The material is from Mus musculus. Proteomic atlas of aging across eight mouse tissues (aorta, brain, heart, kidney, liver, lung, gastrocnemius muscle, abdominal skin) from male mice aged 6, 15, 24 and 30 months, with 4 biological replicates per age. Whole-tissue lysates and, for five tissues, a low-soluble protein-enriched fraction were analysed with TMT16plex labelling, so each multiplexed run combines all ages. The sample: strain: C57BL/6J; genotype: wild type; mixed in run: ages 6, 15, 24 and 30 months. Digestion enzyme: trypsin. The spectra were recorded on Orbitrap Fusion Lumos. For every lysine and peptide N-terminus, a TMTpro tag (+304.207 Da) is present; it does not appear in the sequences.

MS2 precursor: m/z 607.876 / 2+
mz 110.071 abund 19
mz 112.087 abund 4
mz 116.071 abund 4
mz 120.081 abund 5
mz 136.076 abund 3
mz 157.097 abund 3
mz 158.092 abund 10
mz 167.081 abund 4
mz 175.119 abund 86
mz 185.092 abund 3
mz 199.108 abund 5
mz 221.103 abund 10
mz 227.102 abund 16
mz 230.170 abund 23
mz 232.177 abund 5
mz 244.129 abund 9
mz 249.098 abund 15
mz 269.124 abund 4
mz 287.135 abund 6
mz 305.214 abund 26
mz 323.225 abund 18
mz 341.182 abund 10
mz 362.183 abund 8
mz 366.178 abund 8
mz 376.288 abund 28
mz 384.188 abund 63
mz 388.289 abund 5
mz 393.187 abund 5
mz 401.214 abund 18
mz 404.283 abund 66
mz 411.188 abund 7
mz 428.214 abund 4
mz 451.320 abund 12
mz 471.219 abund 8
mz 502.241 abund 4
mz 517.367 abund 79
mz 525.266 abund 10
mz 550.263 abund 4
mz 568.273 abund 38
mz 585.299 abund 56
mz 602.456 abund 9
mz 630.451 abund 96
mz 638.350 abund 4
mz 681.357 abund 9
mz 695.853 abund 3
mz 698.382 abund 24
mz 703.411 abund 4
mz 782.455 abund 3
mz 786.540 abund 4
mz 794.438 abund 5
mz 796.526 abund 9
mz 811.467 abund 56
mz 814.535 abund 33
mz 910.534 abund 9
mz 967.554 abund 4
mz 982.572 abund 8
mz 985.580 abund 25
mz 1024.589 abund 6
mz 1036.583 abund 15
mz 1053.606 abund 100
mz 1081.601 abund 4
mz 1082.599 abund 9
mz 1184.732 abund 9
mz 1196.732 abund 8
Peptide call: VLLPSPER, confident
Modified residues: only the fixed ones
Matched intensity: 67%
Bond coverage: 5 of 7
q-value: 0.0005
From protein: Unconventional myosin-VIIb (Myo7b, Q99MZ6)
Protein positions: 706-713
Species: Mus musculus
Peak identities: y1 = 175.119, y3 = 401.214, y5 = 585.299, y6 = 698.382, y7 = 811.467, b1 = 404.283, b2 = 517.367, b3 = 630.451, b5 = 814.535, y1-NH3 = 158.092, y2-NH3 = 287.135, y3-NH3 = 384.188, y4-NH3 = 471.219, y5-NH3 = 568.273, y6-NH3 = 681.357, y6-NH3^2 = 341.182, y7-NH3 = 794.438, b5-H2O = 796.526, a1 = 376.288, a3 = 602.456, a5 = 786.540, internal PS-CO = 157.097, internal PS-H2O = 167.081, internal PS = 185.092, internal PE-CO = 199.108, internal PE = 227.102, internal PSPE = 411.188, immonium R-NH3 = 112.087, cleaved tag = 305.214